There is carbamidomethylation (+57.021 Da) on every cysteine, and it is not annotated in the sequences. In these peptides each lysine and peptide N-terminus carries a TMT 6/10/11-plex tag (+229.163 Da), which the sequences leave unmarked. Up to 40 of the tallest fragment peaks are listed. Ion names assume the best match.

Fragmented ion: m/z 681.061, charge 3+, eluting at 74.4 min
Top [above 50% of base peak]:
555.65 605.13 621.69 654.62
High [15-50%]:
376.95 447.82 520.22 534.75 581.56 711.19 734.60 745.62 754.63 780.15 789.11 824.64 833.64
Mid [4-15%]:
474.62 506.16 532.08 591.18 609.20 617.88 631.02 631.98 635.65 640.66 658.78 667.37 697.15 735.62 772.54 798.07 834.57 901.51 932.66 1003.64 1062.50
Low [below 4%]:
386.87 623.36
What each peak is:
y5: 734.60
y6 +V: 833.64
y7 +V: 932.66
y8 +A: 1003.64
y10 2+ +EH: 635.65
b5: 772.54
b5 2+: 386.87
b6 +E: 901.51
b7 2+ +H: 520.22
b8 2+ +A: 555.65
b9 2+ +V: 605.13
b10 2+ +V: 654.62
b11 2+ +I: 711.19
b12 2+ +S: 754.63
b13 2+ +S: 798.07
b12-H2O 2+: 745.62
b13-H2O 2+: 789.11
b14-H2O 2+: 824.64
y5 M+1: 735.62
y6 M+1: 834.57
Potential peptides:
1. ILNSDEHAVVISSAK (confident)
Molecular formula: C84[13C]8H155N21[15N]2O28
From protein: Diacylglycerol kinase eta (DGKH, Q86XP1)
Position in protein: 499-513
Observed mass: 2040.161 Da
Order not fixed by the main ion series: I1-D5, A14-K15

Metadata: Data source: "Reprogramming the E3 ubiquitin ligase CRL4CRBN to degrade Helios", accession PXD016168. Taxon: Homo sapiens. Sample conditions: run type: fraction series; strain: Jurkat; material: cells; health: T-cell acute lymphoblastic leukemia cell line; time: 4 hours; tmt channels: vehicle (DMSO) x3, ALV1 1 µM, ALV2 1 µM; fraction: 3. The digest was prepared with trypsin. MS instrument: Orbitrap Fusion Lumos | fragmentation: CID. MS2 resolution: low (0.5 m/z tolerance).